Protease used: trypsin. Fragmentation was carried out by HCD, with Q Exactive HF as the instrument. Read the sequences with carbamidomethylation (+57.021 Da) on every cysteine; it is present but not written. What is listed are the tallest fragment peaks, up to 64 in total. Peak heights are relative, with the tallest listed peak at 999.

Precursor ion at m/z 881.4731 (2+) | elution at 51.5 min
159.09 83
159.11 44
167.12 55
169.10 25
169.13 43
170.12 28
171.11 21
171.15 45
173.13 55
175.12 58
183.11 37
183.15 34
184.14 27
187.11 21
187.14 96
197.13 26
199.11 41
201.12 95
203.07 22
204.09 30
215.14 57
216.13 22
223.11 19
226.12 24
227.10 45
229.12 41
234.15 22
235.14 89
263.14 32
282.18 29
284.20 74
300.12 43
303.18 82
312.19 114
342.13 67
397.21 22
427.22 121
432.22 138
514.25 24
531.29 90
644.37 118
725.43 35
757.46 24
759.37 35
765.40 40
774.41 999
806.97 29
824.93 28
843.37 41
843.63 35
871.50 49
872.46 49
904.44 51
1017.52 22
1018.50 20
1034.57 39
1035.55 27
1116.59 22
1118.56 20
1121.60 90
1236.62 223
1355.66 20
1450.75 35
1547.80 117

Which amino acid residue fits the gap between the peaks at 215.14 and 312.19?
gap=97.05; residue=proline (P); residue mass=97.05

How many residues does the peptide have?
14 amino acid residues.

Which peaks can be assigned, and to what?
171.11 (internal-TP-28), 175.12 (y1), 187.14 (a2), 197.13 (b2-18), 199.11 (internal-TP), 201.12 (internal-VE-28), 203.07 (internal-DS), 215.14 (b2), 229.12 (internal-VE), 284.20 (a3), 303.18 (y2), 312.19 (b3), 427.22 (internal-PK[hydroxyisobutyryl]D), 432.22 (y3), 514.25 (internal-PK[hydroxyisobutyryl]DS), 531.29 (y4), 644.37 (y5), 757.46 (y6), 765.40 (y12-18(2+)), 774.41 (y12(2+)), 824.93 (y13(2+)), 871.50 (y7), 872.46 (p-18(2+)), 1034.57 (y8), 1121.60 (y9), 1236.62 (y10), 1450.75 (y11), 1547.80 (y12)

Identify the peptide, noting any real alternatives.
LTPK[hydroxyisobutyryl]DSYNILVEQR [0.90]